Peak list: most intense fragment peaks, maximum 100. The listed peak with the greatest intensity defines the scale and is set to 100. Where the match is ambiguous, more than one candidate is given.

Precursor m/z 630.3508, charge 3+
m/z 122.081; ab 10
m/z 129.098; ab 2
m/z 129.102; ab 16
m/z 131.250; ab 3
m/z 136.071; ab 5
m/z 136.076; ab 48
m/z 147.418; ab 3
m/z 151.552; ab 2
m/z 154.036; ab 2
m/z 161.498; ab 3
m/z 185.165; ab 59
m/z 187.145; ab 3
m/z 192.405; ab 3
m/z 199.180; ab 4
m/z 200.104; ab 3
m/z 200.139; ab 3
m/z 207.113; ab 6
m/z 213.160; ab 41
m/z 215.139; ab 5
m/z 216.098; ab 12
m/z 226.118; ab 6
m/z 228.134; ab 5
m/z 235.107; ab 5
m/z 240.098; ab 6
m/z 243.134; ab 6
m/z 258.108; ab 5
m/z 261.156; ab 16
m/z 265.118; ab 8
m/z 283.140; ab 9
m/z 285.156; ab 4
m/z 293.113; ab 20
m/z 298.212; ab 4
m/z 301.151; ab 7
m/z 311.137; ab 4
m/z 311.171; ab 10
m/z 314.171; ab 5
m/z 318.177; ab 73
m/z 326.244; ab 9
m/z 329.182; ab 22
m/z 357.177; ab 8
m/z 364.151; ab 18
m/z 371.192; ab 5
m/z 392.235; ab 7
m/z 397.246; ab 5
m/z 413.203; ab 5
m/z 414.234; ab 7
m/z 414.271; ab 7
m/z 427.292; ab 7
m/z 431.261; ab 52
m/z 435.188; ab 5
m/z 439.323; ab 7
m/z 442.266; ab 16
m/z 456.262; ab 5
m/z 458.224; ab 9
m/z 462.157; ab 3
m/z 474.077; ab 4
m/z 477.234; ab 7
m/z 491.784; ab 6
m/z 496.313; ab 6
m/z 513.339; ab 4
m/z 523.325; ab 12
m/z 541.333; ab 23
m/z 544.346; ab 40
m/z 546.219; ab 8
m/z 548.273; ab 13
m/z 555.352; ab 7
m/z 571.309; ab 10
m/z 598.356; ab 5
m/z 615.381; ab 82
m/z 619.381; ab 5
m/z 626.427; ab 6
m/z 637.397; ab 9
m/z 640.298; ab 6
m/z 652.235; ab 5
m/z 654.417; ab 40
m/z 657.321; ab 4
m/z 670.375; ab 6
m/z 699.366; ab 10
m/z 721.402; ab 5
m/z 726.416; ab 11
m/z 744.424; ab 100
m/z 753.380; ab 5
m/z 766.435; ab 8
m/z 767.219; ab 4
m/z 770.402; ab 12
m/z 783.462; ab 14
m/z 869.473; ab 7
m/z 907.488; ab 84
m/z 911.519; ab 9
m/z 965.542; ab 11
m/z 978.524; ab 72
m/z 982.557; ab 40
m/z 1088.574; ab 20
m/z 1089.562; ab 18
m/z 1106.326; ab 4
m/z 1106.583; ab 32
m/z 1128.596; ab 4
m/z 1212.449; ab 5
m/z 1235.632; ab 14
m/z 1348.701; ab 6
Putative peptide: VIITNLEQAYEALIGNK
Conf.: 0.99
Modified residues: none
Formula: C85H141N21O27
Calculated mass: 1888.0306 Da
Mass error: -0.0 ppm
Intensity explained: 83%
Cleavages seen: 14 of 16
Precursor neutral mass: 1888.031 Da
Order not shown by the fragments: V1-I2, N16-K17
Peak assignments: 261.16 y2; 318.18 y3; 431.26 y4; 544.35 y5; 615.38 y6; 744.42 y7; 907.49 y8; 978.52 y9; 1106.58 y10; 1235.63 y11; 1348.70 y12; 213.16 b2; 326.24 b3; 427.29 b4; 541.33 b5; 654.42 b6; 783.46 b7; 911.52 b8; 982.56 b9; 129.10 y1-H2O; 301.15 y3-NH3; 414.23 y4-NH3; 598.36 y6-NH3; 726.42 y7-H2O; 1088.57 y10-H2O; 1089.56 y10-NH3; 523.33 b5-H2O; 637.40 b6-NH3; 766.44 b7-NH3; 1128.60 b10-NH3; 185.17 a2; 513.34 a5; 626.43 a6; 187.15 internal-IT-CO; 200.10 internal-QA; 200.14 internal-NL-CO; 207.11 internal-AY-CO; 215.14 internal-IT; 216.10 internal-TN; 228.13 internal-NL; 235.11 internal-AY; 240.10 internal-EQ-H2O; 243.13 internal-LE; 258.11 internal-EQ; 265.12 internal-YE-CO; 285.16 internal-IGN; 293.11 internal-YE; 298.21 internal-ALI; 311.17 internal-ITN-H2O; 314.17 internal-EAL; 329.18 internal-ITN; 357.18 internal-NLE; 364.15 internal-AYE; 371.19 internal-LEQ; 435.19 internal-AYEA; 442.27 internal-IITN; 458.22 internal-TNLE; 477.23 internal-YEAL; 136.08 immonium Y

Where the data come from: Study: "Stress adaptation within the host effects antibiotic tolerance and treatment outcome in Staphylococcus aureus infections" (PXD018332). Source organism: Staphylococcus aureus. Experimental condition: extract: insoluble protein fraction, trypsin digest. Protease used: trypsin. Mass spectrometer: Q Exactive.